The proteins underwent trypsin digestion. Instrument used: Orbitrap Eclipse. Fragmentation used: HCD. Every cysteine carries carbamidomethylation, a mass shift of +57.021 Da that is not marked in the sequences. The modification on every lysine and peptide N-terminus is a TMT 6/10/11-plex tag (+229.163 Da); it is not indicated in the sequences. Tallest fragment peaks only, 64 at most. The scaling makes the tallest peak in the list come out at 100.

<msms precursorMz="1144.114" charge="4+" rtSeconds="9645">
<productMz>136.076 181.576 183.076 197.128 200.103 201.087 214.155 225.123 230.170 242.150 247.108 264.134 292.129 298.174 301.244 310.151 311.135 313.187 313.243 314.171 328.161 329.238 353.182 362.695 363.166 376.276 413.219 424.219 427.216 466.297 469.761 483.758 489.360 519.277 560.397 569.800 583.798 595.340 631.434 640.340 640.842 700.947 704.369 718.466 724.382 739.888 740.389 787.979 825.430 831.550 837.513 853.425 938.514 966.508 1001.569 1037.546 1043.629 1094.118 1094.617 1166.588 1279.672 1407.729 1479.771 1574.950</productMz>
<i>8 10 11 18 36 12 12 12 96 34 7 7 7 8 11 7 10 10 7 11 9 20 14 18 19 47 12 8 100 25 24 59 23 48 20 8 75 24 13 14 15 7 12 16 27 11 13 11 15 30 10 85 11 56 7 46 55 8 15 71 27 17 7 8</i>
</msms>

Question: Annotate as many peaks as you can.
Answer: y1 at 376.276, y2 at 489.360, y3 at 560.397, y4 at 631.434, y5 at 718.466, y6 at 831.550, y8 at 1043.629, y9^2 at 700.947, y11 at 1574.950, y11^2 at 787.979, y12^2 at 837.513, b1 at 329.238, b2 at 466.297, b3 at 595.340, b3^2 at 298.174, b4 at 724.382, b4^2 at 362.695, b5 at 853.425, b5^2 at 427.216, b6 at 966.508, b6^2 at 483.758, b7 at 1037.546, b7^2 at 519.277, b8 at 1166.588, b8^2 at 583.798, b9 at 1279.672, b9^2 at 640.340, b10 at 1407.729, b10^2 at 704.369, b11^2 at 739.888, a1 at 301.244, a5 at 825.430, a6 at 938.514, int. AE-H2O at 183.076, int. QA at 200.103, int. AE at 201.087, int. LQ-CO at 214.155, int. LQ at 242.150, int. QY-CO at 264.134, int. QY at 292.129, int. LQA at 313.187, int. EIA at 314.171, int. QAQ at 328.161, int. QYA at 363.166, imm(Y) at 136.076, whole tag at 230.170, b9^2 13C at 640.842, b11^2 13C at 740.389

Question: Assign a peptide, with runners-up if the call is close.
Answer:
* VHEEEIAELQAQIQYAQISVEM[+15.9949]DVSSKPDLSAALK	firm, 99%

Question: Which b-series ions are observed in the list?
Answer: b1, b2, b3, b4, b5, b6, b7, b8, b9, b10 and b11.